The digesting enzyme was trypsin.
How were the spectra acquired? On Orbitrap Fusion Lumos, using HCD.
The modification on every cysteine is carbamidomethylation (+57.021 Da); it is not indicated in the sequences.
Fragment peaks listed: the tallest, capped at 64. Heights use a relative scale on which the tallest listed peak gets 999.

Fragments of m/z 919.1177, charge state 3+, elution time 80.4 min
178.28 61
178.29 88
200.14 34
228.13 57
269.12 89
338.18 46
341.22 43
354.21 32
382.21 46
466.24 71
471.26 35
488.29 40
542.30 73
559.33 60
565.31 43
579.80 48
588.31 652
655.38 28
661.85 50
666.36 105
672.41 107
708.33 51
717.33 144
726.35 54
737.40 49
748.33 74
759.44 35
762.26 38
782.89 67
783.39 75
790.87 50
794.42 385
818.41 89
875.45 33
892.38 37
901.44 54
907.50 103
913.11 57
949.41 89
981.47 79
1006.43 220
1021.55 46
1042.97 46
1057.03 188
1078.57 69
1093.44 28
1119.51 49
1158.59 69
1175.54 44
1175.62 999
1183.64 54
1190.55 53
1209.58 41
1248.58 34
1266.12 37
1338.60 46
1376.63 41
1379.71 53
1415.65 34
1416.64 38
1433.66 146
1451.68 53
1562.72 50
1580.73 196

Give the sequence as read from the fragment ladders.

Given a precursor m/z of 919.1177 and a charge of 3+, the neutral mass equals 2754.331 Da.

y series, reading in from the C-terminus, initial value water plus a proton (19.018):
y2 338.18: +319.16 = possibly R + Y
y3 466.24: +128.06 = Q
y4 565.31: +99.07 = V
y5 666.36: +101.05 = T
y6 737.40: +71.04 = A
y7 794.42: +57.02 = G
y8 907.50: +113.08 = L/I
y9 1021.55: +114.05 = N
y10 1078.57: +57.02 = G
y11 1175.62: +97.05 = P
y13 1379.71: +204.09 = possibly F + G
Step from the final y ion to the whole peptide (MH+): 1375.63 = an open gap

b series | from N-terminus | start H+ (1.007):
b2 228.13: +227.12 = possibly A + R, or L/I + N, or Q + V
b3 341.22: +113.09 = L/I
b4 488.29: +147.07 = F
b5 559.33: +71.04 = A
b6 672.41: +113.08 = L/I
b7 759.44: +87.03 = S
b? 1248.58: +489.14 = an open gap
b? 1376.63: +128.05 = Q
b? 1433.66: +57.03 = G
b? 1580.73: +147.07 = F

These singly charged ions give only part of the sequence: [227.12]LFALS[489.14]QGFPGNLGATVQ[319.16]. L stands for leucine or isoleucine, which have the same mass.

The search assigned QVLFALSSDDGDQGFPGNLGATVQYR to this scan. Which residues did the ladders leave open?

Gap 227.12 -> QV (227.127)
Gap 489.14 -> SDDGD (489.134)
Gap 319.16 -> YR (319.164)
Total: 2754.325 Da calculated, 2754.331 Da from the precursor.

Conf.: very high
Assignments: 338.18: y_2, 466.24: y_3, 565.31: y_4, 666.36: y_5, 737.40: y_6, 794.42: y_7, 907.50: y_8, 1021.55: y_9, 1078.57: y_10, 1175.62: y_11, 588.31: y_11^2+, 661.85: y_12^2+, 1379.71: y_13, 228.13: b_2, 341.22: b_3, 488.29: b_4, 559.33: b_5, 672.41: b_6, 759.44: b_7, 1248.58: b_12, 1376.63: b_13, 1433.66: b_14, 1580.73: b_15, 1158.59: y_11-NH3, 579.80: y_11-NH3^2+, 471.26: b_4-NH3, 542.30: b_5-NH3, 655.38: b_6-NH3, 1415.65: b_14-H2O, 1416.64: b_14-NH3, 1562.72: b_15-H2O, 200.14: a_2, 913.11: parent-H2O^3+, 269.12: int PGN, 382.21: int PGNL